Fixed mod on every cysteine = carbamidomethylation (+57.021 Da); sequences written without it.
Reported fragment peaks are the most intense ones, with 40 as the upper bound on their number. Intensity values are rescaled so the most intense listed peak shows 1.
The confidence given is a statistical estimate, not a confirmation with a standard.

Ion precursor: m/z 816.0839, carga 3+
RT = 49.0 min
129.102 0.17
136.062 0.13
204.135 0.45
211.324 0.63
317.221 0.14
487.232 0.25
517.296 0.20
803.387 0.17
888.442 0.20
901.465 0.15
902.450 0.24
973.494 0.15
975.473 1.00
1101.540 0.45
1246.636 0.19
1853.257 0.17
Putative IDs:
1. KIN[+0.9840]TSEEVAQVGTISANGEAEIGK [medium, 80%]
Precursor neutral mass: 2445.230 Da
Peak identities: y2 (204.135); y3 (317.221); y5 (517.296); y9 (888.442); y10 (975.473); y13 (1246.636); b7 (803.387); b8 (902.450); b9 (973.494); b10 (1101.540); y1-18 (129.102)

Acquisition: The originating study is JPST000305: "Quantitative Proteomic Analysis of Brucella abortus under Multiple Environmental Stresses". Taxon: Brucella abortus. Sample details: strain: 104-M; material: cells. Digested with trypsin. Recorded on Q Exactive.